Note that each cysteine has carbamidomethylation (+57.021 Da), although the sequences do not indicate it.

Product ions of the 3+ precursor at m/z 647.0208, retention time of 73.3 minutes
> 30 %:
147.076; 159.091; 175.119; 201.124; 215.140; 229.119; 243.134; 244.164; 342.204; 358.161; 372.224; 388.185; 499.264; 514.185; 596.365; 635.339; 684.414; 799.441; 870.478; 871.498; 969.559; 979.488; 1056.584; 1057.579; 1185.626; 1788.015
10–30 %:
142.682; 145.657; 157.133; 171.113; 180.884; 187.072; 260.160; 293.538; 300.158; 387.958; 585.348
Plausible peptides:
- LDIEVALESVADVGRPGAK	99%
Elemental formula: C84H143N23O29
Theoretical neutral mass: 1938.0422 Da
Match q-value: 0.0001
Protein match: ribonuclease Z (MMYC01_207839, A0A175W0V5)
Location: 559-577
Organism: Madurella mycetomatis
Residues the ladder does not order: L1-D2, E4-L7, G14-R15, P16-K19
Fragment annotation: y4 at 372.224, y6 at 585.348, y7 at 684.414, y8 at 799.441, y9 at 870.478, y10 at 969.559, y11 at 1056.584, y12 at 1185.626, b2 at 229.119, b3 at 342.204, a2 at 201.124, internal VA at 171.113, internal AD at 187.072, internal IE-CO at 215.140, internal IE at 243.134, internal EVA at 300.158, internal DIE at 358.161, y11 M+1 at 1057.579

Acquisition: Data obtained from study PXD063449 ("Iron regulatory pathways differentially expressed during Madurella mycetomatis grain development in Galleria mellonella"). Sample from Madurella mycetomatis. Conditions of this sample: strain: MM55; material: mycelia; treatment: iron limitation; time: 7 days; medium: iron-deplete yeast nitrogen base with glucose and glutamine, pH 6.5; extract: SDS lysate, FASP tryptic digest. Protease used: trypsin. The peptide ions were fragmented by HCD; the mass spectrometer was Q Exactive.